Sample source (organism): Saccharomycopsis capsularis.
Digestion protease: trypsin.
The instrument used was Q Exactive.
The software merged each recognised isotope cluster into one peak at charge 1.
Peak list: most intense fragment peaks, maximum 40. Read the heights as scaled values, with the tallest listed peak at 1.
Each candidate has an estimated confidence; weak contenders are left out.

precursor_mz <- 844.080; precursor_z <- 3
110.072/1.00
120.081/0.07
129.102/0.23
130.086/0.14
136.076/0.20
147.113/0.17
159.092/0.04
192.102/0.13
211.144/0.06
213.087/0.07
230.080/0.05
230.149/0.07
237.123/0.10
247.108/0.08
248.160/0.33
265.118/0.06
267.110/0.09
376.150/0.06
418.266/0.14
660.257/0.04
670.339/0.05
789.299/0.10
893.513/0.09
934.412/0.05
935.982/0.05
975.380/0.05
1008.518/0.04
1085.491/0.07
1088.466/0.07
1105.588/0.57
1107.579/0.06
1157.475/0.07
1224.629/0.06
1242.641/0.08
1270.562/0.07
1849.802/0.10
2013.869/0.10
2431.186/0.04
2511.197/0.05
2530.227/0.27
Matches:
1) YTEEHEWVSLHPDGTAFIGITK - 0.90
Formula: C116H168N28O36
Calculated monoisotopic mass: 2529.2176 Da
Explained intensity: 66%
Bond coverage: 8 of 21
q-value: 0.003
Measured neutral mass: 2529.218 Da
Residues the ladder does not order: Y1-T2, E3-H5, V8-I18
Annotation:
110.072/1.00 <H immonium>
120.081/0.07 <F immonium>
129.102/0.23 <y1-H2O>
130.086/0.14 <y1-NH3>
136.076/0.20 <Y immonium>
147.113/0.17 <y1>
159.092/0.04 <W immonium>
192.102/0.13 <unassigned>
211.144/0.06 <unassigned>
213.087/0.07 <int(PD)>
230.080/0.05 <unassigned>
230.149/0.07 <y2-H2O>
237.123/0.10 <a2>
247.108/0.08 <b2-H2O>
248.160/0.33 <y2>
265.118/0.06 <b2>
267.110/0.09 <int(EH)>
376.150/0.06 <b3-H2O>
418.266/0.14 <y4>
660.257/0.04 <b5>
670.339/0.05 <unassigned>
789.299/0.10 <b6>
893.513/0.09 <unassigned>
934.412/0.05 <unassigned>
935.982/0.05 <y17^2>
975.380/0.05 <b7>
1008.518/0.04 <unassigned>
1085.491/0.07 <b19^2>
1088.466/0.07 <unassigned>
1105.588/0.57 <unassigned>
1107.579/0.06 <unassigned>
1157.475/0.07 <unassigned>
1224.629/0.06 <unassigned>
1242.641/0.08 <unassigned>
1270.562/0.07 <unassigned>
1849.802/0.10 <unassigned>
2013.869/0.10 <unassigned>
2431.186/0.04 <unassigned>
2511.197/0.05 <unassigned>
2530.227/0.27 <precursor>